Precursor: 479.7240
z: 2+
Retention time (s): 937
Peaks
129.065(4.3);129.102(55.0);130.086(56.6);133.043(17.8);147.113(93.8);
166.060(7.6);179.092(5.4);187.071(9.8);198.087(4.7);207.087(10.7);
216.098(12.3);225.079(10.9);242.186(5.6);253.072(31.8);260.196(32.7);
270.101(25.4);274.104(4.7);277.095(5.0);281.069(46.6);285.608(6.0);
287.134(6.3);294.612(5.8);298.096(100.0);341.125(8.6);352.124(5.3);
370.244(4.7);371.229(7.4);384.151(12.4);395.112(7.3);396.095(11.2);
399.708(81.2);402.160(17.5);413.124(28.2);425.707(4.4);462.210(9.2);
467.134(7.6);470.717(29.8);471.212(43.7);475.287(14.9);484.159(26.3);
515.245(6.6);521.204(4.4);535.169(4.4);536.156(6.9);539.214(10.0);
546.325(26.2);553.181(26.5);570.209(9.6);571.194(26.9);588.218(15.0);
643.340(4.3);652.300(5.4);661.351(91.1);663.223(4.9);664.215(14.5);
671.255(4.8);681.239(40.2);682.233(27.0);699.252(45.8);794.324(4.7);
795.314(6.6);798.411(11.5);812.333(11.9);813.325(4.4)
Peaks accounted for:
- 147.113: y1 +K
- 260.196: y2 +I
- 475.287: y4 +SQ
- 546.325: y5 +A
- 661.351: y6 +D
- 798.411: y7 +H
- 399.708: y7++
- 298.096: b2 +C(cam)H
- 413.124: b3 +D
- 484.159: b4 +A
- 571.194: b5 +S
- 699.252: b6 +Q
- 812.333: b7 +I
- 129.102: y1-H2O
- 130.086: y1-NH3
- 242.186: y2-H2O
- 370.244: y3-H2O
- 371.229: y3-NH3
- 643.340: y6-H2O
- 395.112: b3-H2O
- 553.181: b5-H2O
- 277.095: b5-H2O++
- 681.239: b6-H2O
- 341.125: b6-H2O++
- 794.324: b7-H2O
- 795.314: b7-NH3
- 133.043: a1
- 270.101: a2
- 671.255: a6
- 470.717: prec-H2O++
- 471.212: prec-NH3++
- 187.071: int DA
- 198.087: int SQ-H2O
- 216.098: int SQ
- 274.104: int DAS
- 287.134: int ASQ
- 402.160: int DASQ
Candidate: C(cam)HDASQIK - 99%
Modifications: carbamidomethylation on C1
Molecular formula: C38H63N13O14S
Precursor error: -0.4 ppm
Matched intensity: 77%
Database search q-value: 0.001
Protein match: Biotin carboxylase (lpg2664, Q5ZS55)
Position in protein: 170-177
Protein's organism: Legionella pneumophila
Termini: one end was not made by the enzyme

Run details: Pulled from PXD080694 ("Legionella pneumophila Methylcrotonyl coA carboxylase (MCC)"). The study's record names Legionella pneumophila subsp. pneumophila and Legionella pneumophila subsp. pneumophila str. Philadelphia 1. Sample details: strain: Philadelphia 1 (ATCC 33152); extract: StrepXT affinity purification, SDS-PAGE gel band. Protein cleavage by trypsin. Data acquired on Orbitrap Exploris 240.